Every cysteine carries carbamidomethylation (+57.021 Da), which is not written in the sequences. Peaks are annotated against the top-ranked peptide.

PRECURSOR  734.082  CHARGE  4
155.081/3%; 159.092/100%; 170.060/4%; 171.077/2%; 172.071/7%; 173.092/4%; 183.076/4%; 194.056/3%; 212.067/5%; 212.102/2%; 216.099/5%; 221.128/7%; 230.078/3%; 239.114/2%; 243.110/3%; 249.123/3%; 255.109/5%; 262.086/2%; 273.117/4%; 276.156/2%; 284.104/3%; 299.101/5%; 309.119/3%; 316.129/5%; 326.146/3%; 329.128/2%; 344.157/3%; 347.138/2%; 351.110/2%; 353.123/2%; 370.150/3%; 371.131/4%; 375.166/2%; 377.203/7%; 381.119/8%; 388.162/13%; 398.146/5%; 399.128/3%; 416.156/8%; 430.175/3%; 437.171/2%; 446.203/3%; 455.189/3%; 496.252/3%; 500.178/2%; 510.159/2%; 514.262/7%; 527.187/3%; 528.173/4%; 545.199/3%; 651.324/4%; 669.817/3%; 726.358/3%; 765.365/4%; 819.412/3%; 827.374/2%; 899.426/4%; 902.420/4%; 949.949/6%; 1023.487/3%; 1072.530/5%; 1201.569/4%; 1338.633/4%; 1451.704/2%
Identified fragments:
mz,ion
159.092,imm W
388.162,a3
416.156,b3
514.262,y4
172.071,int. GN
377.203,y3
949.949,y16++
1072.530,y9
216.099,int. NT
398.146,b3-H2O
316.129,int. WE
212.067,b2-H2O
899.426,y15++
651.324,y5
1338.633,y11
765.365,y6
528.173,b4-NH3
1201.569,y10
902.420,y7
545.199,b4
243.110,int. AGN
1023.487,y17++
249.123,y4-NH3++
399.128,b3-NH3
726.358,y12++
496.252,y4-H2O
669.817,y11++
230.078,b2
344.157,int. AGNT
819.412,y14++
430.175,int. NWE
527.187,b4-H2O
329.128,int. CSV-H2O
239.114,int. HT
347.138,int. CSV
276.156,y2
262.086,int. TC
1451.704,y12
Peptide: [Formyl]-SNWEAGNTFTCSVLHEGLHNHHTEK
Confidence: medium
Could also be: S[Formyl]NWEAGNTFTCSVLHEGLHNHHTEK, very low
Too few site-determining ions to place the modification firmly.

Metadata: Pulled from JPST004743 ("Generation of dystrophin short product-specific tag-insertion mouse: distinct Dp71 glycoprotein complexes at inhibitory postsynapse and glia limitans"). Sample from Mus musculus. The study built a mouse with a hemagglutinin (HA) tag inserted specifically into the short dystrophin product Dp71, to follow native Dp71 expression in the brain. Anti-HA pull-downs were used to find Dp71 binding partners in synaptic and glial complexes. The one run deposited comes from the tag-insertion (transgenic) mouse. The protein sample was treated with trypsin for digestion. Setup: Q Exactive, HCD.